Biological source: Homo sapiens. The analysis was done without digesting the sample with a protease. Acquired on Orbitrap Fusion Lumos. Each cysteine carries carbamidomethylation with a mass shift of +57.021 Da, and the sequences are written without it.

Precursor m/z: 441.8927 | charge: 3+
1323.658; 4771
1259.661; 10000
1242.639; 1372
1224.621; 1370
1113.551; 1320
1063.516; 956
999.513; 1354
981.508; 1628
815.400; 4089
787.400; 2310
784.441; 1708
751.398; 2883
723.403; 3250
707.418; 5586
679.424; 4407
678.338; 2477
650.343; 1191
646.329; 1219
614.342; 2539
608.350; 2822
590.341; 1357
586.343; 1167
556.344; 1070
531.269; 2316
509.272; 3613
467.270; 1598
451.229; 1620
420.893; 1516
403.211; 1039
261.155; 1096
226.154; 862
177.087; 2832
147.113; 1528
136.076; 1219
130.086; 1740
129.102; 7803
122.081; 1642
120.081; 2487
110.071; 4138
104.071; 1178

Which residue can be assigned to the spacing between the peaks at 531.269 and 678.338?
Observed 147.069, residue mass 147.068, matched to phenylalanine (F).

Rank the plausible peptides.
RM(+15.99)VQFHFTNK
Conf.: 99%
Also possible: n/a

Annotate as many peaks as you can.
110.071 [immonium H], 120.081 [immonium F], 129.102 [y_1-18], 130.086 [y_1-17], 147.113 [y_1], 261.155 [y_2], 403.211 [b_3], 467.270 [b_4-64], 509.272 [y_4], 531.269 [b_4], 614.342 [b_5-64], 646.329 [y_5], 650.343 [a_5], 678.338 [b_5], 751.398 [b_6-64], 787.400 [a_6], 815.400 [b_6], 999.513 [b_8-64], 1063.516 [b_8], 1113.551 [b_9-64], 1323.658 [precursor]

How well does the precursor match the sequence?
Taking 441.8924 as the calculated m/z, the error equals +0.7 ppm.

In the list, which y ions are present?
y1, y2, y4 and y5.